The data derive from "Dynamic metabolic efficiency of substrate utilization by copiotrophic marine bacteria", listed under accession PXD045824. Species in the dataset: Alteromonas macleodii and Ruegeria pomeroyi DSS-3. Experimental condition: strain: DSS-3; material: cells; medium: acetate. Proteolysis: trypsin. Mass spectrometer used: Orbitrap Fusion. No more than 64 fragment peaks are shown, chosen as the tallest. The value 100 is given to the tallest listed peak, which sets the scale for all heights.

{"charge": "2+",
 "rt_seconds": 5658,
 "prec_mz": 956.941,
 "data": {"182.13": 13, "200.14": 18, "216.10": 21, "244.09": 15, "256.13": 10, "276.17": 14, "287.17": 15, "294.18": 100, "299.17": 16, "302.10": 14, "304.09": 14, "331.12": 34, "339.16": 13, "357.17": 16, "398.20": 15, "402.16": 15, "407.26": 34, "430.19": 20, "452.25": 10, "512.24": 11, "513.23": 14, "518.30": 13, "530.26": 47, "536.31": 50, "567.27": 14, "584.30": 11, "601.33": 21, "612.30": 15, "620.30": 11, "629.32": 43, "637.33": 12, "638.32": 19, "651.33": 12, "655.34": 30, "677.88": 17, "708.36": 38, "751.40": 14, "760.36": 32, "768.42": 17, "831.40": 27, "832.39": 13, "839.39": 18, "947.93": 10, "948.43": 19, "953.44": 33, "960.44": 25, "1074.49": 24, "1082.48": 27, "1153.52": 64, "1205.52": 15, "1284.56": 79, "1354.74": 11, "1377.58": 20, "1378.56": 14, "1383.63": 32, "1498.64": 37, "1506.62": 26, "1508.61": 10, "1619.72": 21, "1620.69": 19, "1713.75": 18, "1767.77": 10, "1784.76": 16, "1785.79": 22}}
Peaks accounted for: 294.18 y2 +FK; 407.26 y3 +L; 536.31 y4 +E; 651.33 y5 +D; 708.36 y6 +G; 839.39 y7 +M; 953.44 y8 +N; 1082.48 y9 +E; 1153.52 y10 +A; 1284.56 y11 +M; 1383.63 y12 +V; 1498.64 y13 +D; 1713.75 y15 +SQ; 200.14 b2 +KA; 287.17 b3 +S; 530.26 b5 +QD; 629.32 b6 +V; 760.36 b7 +M; 831.40 b8 +A; 960.44 b9 +E; 1074.49 b10 +N; 1205.52 b11 +M; 1377.58 b13 +GD; 1506.62 b14 +E; 276.17 y2-H2O; 518.30 y4-H2O; 1767.77 y16-NH3; 182.13 b2-H2O; 398.20 b4-NH3; 512.24 b5-H2O; 513.23 b5-NH3; 612.30 b6-NH3; 601.33 a6; 947.93 precursor-H2O++; 948.43 precursor-NH3++; 216.10 internal SQ; 244.09 internal QD; 302.10 internal GDE; 304.09 internal MGD; 331.12 internal SQD; 402.16 internal ASQD; 430.19 internal SQDV
Potential peptides:
1) KASQDVMAENMGDELFK | 99%
Mods: none | Calculated monoisotopic mass: 1911.8706 Da | Bonds covered: 14 of 16 | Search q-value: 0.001 | Specificity: one end was not made by the enzyme